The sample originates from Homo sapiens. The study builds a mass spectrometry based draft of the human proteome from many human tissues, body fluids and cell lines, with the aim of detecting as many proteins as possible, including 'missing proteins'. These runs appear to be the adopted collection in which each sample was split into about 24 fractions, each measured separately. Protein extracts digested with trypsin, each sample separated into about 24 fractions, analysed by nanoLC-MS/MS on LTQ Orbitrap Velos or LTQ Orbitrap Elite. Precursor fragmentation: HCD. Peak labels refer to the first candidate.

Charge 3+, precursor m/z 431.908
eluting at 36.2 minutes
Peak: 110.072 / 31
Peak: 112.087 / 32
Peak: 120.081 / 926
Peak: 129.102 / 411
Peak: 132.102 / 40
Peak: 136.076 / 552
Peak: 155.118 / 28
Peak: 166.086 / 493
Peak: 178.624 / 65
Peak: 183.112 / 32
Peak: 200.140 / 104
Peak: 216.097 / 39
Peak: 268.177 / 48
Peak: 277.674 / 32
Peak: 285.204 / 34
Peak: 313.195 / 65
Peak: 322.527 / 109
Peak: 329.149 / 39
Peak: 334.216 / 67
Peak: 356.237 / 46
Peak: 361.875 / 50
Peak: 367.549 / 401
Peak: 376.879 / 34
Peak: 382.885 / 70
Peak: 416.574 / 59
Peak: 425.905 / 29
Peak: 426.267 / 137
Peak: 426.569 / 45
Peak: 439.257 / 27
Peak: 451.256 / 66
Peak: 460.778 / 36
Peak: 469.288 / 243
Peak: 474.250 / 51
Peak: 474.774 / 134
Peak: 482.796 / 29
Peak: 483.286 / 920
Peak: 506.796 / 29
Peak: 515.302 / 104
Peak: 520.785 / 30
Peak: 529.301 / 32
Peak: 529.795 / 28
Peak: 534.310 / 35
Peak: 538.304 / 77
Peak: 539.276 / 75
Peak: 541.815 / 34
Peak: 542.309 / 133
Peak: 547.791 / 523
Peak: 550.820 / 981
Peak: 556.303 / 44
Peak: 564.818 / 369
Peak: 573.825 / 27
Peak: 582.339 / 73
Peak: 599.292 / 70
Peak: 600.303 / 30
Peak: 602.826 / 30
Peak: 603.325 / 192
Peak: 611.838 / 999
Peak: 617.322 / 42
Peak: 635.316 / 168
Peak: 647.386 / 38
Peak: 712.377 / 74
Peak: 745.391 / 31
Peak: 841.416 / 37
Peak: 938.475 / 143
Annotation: 166.086: y1, 329.149: y2, 599.292: y4, 712.377: y5, 841.416: y6, 938.475: y7, 547.791: y8^2+, 611.838: y9^2+, 200.140: b2, 356.237: b3, 178.624: b3^2+, 582.339: b5, 426.267: b7^2+, 483.286: b8^2+, 564.818: b9^2+, 539.276: y8-NH3^2+, 603.325: y9-NH3^2+, 183.112: b2-NH3, 474.774: b8-NH3^2+, 556.303: b9-NH3^2+, 425.905: prec-H2O^3+, 285.204: internal KR, 112.087: Imm-R-NH3, 120.081: Imm-F, 136.076: Imm-Y
Top candidate: AKRPELRNYF
Conf.: 99%
Modifications: none; Formula: C59H92N18O15; Monoisotopic mass: 1292.6990 Da; Matched intensity: 62%; Cleavages seen: 9 of 9; Observed mass: 1292.702 Da